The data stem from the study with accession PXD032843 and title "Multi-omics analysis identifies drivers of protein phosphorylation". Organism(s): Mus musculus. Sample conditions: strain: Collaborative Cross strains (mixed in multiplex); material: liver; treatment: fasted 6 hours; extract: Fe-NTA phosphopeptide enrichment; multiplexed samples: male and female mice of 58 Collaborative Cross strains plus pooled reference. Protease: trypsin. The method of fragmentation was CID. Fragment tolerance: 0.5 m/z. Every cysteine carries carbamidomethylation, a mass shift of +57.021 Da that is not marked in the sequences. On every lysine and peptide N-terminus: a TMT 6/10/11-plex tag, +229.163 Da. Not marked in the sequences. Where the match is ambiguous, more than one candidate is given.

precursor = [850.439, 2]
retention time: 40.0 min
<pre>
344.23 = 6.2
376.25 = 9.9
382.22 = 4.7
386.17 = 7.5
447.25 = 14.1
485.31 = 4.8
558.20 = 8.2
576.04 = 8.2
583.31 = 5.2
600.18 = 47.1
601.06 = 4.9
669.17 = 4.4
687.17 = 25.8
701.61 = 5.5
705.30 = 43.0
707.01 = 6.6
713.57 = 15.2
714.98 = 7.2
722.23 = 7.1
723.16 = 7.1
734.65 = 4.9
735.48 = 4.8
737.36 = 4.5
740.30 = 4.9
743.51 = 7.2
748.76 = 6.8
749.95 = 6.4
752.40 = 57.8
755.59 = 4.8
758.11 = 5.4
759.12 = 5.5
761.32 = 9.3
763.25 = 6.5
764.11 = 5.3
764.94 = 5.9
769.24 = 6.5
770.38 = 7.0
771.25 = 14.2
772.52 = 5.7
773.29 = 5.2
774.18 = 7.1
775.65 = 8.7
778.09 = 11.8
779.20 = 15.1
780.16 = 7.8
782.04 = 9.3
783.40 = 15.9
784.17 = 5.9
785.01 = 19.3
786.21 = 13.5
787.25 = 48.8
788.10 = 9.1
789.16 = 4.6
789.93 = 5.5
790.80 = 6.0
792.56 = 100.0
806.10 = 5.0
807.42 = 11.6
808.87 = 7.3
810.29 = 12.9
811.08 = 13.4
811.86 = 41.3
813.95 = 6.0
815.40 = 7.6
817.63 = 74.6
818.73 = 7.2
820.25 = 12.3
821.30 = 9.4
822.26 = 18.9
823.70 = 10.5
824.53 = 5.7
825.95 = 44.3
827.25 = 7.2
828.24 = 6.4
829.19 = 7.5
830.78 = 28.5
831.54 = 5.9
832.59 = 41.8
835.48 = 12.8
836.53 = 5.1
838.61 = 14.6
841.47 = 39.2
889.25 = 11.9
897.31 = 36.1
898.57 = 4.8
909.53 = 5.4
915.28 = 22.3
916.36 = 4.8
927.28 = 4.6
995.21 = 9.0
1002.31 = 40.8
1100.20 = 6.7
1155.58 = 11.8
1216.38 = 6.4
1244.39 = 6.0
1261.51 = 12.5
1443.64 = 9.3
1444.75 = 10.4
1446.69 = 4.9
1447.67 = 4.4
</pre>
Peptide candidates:
1. RVDLS[+79.9663]DEEAK - very high, 99%
Explained intensity: 23% | Cleavages seen: 8 of 9 | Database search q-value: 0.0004 | Protein match: DNA polymerase delta subunit 3 (Pold3, Q9EQ28) | Residues: 302-311 | Organism: Mus musculus | Order taken from the database: none
Peak labels: y1 at 376.25, b1 at 386.17, y2 at 447.25, b2 at 485.31, y3-H2O at 558.20, b3-NH3 at 583.31, b3 at 600.18, b3 iso1 at 601.06, y4 at 705.30, b4 at 713.57, y5 at 820.25, prec-H2O²⁺ at 841.47, y6-H3PO4 at 889.25, b6-H3PO4 at 897.31, b6 at 995.21, y7-H3PO4 at 1002.31, b8-H3PO4 at 1155.58